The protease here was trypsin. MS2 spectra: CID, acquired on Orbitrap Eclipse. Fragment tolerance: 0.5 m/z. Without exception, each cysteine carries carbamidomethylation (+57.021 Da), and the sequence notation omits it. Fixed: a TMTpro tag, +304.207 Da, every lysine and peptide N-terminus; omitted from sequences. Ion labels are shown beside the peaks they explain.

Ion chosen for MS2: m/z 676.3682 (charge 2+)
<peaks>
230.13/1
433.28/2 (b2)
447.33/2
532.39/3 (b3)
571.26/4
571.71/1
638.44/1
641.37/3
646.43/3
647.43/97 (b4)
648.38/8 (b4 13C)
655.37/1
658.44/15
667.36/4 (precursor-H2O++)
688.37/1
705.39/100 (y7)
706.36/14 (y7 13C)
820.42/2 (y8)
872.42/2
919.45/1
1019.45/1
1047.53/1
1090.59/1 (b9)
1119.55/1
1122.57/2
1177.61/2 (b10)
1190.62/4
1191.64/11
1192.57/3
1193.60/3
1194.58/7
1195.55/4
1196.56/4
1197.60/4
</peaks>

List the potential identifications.
  GAVDPAGFASR | 0.99

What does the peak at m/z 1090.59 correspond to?
Ion b9 is the peak at m/z 1090.59: the first 9 residues (GAVDPAGFA), charge 1+.

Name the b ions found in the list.
b2, b3, b4, b9 and b10.

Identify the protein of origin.
Dihydroorotase (pyrC, A0A291Q459), residues 386 to 396.

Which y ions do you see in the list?
y7 and y8.